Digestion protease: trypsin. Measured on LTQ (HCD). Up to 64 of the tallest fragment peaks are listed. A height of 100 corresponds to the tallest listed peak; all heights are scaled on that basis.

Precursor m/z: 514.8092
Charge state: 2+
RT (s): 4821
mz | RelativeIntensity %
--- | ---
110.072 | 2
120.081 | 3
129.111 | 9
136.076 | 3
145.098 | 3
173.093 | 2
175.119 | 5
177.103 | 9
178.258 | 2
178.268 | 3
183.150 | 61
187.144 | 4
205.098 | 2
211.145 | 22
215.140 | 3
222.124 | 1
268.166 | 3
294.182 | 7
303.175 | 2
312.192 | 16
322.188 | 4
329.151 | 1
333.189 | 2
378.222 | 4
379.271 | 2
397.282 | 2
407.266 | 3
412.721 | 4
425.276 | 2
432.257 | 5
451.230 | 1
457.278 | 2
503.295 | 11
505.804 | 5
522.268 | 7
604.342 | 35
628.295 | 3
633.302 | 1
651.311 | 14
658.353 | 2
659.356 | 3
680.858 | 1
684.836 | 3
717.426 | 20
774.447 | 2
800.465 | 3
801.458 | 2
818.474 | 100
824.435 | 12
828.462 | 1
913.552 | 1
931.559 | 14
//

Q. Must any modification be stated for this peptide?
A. No reportable modification.

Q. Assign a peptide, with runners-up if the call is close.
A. PITITAVSAR, probability 0.99

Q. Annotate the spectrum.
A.
- y1, 175.119
- y3, 333.189
- y4, 432.257
- y5, 503.295
- y6, 604.342
- y7, 717.426
- y8, 818.474
- y9, 931.559
- b2, 211.145
- b3, 312.192
- b4, 425.276
- y8-H2O, 800.465
- y9-H2O, 913.552
- y9-H2O++, 457.278
- b3-H2O, 294.182
- b4-H2O, 407.266
- a2, 183.150
- a4, 397.282
- precursor-H2O++, 505.804
- internal-TA-CO, 145.098
- internal-TA, 173.093
- internal-IT-CO, 187.144
- internal-IT, 215.140

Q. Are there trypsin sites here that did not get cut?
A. None were missed.

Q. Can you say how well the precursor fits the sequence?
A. The deviation from the calculated m/z of 514.8086 is +1.2 ppm.

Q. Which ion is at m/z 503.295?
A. That peak, m/z 503.295, is y5: the last 5 residues (AVSAR), charge 1+.

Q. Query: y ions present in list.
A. y1, y3, y4, y5, y6, y7, y8 and y9.